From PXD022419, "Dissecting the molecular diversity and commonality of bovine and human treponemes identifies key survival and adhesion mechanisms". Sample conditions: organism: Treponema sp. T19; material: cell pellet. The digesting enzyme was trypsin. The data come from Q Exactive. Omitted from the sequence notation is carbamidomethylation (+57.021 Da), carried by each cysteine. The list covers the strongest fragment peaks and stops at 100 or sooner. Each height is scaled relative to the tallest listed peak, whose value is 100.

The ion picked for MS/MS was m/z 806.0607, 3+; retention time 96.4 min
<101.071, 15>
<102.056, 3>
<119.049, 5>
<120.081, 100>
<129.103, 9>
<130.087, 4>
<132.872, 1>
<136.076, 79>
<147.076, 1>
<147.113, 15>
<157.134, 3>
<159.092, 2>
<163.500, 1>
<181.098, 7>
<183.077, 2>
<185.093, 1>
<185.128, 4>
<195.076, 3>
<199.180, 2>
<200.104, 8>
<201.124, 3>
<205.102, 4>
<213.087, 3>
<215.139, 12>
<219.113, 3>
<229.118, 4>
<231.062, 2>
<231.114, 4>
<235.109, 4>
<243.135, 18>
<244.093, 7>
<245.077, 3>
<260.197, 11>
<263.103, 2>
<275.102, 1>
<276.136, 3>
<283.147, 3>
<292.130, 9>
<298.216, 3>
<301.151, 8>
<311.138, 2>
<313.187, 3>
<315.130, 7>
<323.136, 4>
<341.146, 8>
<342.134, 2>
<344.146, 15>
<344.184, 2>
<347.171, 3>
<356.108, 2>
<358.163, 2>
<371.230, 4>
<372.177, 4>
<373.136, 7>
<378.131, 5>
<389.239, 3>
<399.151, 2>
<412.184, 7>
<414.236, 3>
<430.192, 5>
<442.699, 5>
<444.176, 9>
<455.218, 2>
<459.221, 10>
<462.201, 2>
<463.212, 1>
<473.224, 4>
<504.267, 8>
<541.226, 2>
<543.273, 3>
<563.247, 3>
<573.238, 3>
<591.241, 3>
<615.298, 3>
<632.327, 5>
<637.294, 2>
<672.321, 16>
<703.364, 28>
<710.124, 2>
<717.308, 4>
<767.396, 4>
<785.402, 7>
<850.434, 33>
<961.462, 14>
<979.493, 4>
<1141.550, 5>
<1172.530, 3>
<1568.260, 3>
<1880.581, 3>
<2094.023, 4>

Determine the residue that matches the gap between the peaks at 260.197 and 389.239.
For a gap of 129.042, the match is glutamate (E), with residue mass 129.043.

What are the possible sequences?
LEETQAILDDFYQFAQDEIK
Estimated probability: 99%

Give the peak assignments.
ion	m/z
Q immonium	101.07
E immonium	102.06
F immonium	120.08
y1-H2O	129.10
y1-NH3	130.09
Y immonium	136.08
y1	147.11
internal AI-CO	157.13
internal AI	185.13
internal QA	200.10
internal LD-CO	201.12
a2	215.14
internal FA	219.11
internal LD	229.12
internal DD	231.06
internal DF-CO	235.11
b2	243.14
internal QD	244.09
internal DE	245.08
y2	260.20
internal DF	263.10
internal QF	276.14
internal FY-CO	283.15
internal YQ	292.13
internal AIL	298.22
internal TQA	301.15
internal FY	311.14
internal QAI	313.19
internal AQD	315.13
internal LDD	344.15
a3	344.18
internal QFA	347.17
internal DEI	358.16
y3-H2O	371.23
b3	372.18
internal QDE	373.14
internal DDF	378.13
y3	389.24
internal TQAI	414.24
internal ETQA	430.19
internal AQDE	444.18
b4-H2O	455.22
internal FAQD	462.20
b4	473.22
y4	504.27
y5-NH3	615.30
y5	632.33
b6	672.32
y6	703.36
b7-H2O	767.40
b7	785.40
y7	850.43
y8-NH3	961.46
y9	1141.55